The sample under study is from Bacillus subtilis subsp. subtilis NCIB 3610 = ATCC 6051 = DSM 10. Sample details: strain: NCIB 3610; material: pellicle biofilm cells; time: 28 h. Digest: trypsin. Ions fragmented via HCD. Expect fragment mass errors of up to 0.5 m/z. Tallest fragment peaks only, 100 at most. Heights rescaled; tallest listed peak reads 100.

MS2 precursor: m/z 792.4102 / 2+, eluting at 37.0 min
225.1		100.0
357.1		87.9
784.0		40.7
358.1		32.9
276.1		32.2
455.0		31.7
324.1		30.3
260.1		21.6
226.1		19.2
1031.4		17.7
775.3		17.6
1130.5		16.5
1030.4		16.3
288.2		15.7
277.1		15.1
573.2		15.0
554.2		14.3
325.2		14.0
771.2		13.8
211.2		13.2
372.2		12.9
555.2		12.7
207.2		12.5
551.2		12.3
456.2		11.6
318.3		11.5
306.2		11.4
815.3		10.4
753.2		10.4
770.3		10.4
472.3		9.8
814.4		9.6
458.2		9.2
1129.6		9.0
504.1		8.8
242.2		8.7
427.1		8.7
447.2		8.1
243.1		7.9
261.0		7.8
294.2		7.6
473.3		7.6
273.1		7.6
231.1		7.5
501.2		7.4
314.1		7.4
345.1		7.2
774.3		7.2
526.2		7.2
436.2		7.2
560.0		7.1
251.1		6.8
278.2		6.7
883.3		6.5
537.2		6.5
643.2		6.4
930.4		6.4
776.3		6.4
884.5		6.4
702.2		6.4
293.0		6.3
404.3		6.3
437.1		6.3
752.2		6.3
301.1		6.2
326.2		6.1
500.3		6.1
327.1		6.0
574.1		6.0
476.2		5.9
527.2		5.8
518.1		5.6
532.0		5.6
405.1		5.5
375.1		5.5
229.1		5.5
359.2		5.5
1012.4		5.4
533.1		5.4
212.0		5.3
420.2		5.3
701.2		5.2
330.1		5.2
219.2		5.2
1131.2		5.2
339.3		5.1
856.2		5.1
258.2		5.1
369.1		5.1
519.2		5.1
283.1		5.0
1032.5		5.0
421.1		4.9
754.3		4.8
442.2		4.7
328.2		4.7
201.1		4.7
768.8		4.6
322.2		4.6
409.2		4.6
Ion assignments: b2 225.1 | y3 357.1 | b4 455.0 | b3 324.1 | y2 260.1 | y9 1030.4 | y5 573.2 | b5 554.2 | b4 iso1 456.2 | b3-H2O 306.2 | b7 770.3 | y4 472.3 | y7 814.4 | y10 1129.6 | y2-H2O 242.2 | a4 427.1 | a5 526.2 | b8 883.3 | b7-H2O 752.2 | y5 iso1 574.1 | y9-H2O 1012.4 | y6 701.2
What it could be:
1. HSVMVTDLQTDPLK - 99%
PTMs: none; Molecular formula: C68H114N18O23S; Precursor mass error: +2.1 ppm; Share of listed intensity explained: 38%; Bonds covered: 10 of 13; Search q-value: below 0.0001; Protein match: General stress protein Ctc (ctc, P14194); Organism: Bacillus subtilis